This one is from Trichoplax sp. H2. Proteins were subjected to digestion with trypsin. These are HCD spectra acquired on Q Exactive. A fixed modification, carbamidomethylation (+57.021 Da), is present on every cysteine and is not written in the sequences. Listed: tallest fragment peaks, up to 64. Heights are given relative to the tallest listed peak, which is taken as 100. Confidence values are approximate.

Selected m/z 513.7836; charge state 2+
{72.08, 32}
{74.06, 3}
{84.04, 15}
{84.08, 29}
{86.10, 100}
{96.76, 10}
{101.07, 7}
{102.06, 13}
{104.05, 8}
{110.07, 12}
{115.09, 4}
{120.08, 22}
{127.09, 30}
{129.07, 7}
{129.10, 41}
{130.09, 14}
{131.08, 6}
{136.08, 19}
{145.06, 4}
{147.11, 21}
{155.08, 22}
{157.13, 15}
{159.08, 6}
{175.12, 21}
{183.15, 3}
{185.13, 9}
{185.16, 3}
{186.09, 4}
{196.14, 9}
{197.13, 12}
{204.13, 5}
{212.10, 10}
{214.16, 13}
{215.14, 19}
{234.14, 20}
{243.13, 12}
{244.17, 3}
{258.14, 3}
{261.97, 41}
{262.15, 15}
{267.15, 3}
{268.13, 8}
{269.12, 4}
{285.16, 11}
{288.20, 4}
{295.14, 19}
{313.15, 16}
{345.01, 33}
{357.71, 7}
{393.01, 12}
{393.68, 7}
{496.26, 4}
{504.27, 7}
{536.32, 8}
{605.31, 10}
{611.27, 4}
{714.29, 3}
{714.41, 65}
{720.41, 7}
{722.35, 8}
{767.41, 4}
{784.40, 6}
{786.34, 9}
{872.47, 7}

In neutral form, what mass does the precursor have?
1025.553 Da, calculated as (m/z − 1.00728) × 2.

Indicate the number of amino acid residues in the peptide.
The peptide is 10 residues long.

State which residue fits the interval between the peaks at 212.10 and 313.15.
The gap comes to 101.05. The residue that fits is threonine (T), residue mass 101.05.

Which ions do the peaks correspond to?
- 74.06: imm. T
- 84.04: imm. E-18
- 86.10: imm. L/I
- 102.06: imm. E
- 127.09: a2
- 155.08: b2
- 175.12: y1
- 212.10: b3
- 262.15: y2
- 285.16: a4
- 295.14: b4-18
- 313.15: b4
- 357.71: y6(2+)
- 504.27: y4
- 714.41: y6

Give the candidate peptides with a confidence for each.
1. GPGTPLLESR (0.99)

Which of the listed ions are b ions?
b2, b3 and b4.